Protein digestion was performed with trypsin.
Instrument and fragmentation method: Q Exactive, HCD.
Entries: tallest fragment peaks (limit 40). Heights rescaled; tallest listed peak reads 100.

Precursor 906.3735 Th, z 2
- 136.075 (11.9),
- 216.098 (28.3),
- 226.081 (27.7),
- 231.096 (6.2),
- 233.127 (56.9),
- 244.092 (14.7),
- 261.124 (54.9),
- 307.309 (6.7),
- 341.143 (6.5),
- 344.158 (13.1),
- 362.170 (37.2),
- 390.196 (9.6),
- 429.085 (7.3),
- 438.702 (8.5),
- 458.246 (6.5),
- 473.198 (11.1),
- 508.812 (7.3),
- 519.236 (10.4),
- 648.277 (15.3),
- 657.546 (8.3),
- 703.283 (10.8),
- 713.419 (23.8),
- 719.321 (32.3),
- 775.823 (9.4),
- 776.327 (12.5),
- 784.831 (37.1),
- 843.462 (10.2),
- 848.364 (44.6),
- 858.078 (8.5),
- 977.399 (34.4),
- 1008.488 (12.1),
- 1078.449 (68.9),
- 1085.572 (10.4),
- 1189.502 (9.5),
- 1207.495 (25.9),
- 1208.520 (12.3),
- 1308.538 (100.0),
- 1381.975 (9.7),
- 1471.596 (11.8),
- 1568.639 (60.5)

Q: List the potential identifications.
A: NEPYTETEEAEENEK (99%)

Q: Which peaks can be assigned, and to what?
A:
m/z 136.075: Y immonium
m/z 216.098: a2
m/z 226.081: b2-H2O
m/z 231.096: internal TE
m/z 233.127: internal PY-CO
m/z 244.092: b2
m/z 261.124: internal PY
m/z 341.143: b3
m/z 344.158: internal PYT-H2O
m/z 362.170: internal PYT
m/z 390.196: y3
m/z 519.236: y4
m/z 648.277: y5
m/z 719.321: y6
m/z 775.823: y13-H2O²⁺
m/z 776.327: y13-NH3²⁺
m/z 784.831: y13²⁺
m/z 848.364: y7
m/z 977.399: y8
m/z 1078.449: y9
m/z 1207.495: y10
m/z 1308.538: y11
m/z 1471.596: y12
m/z 1568.639: y13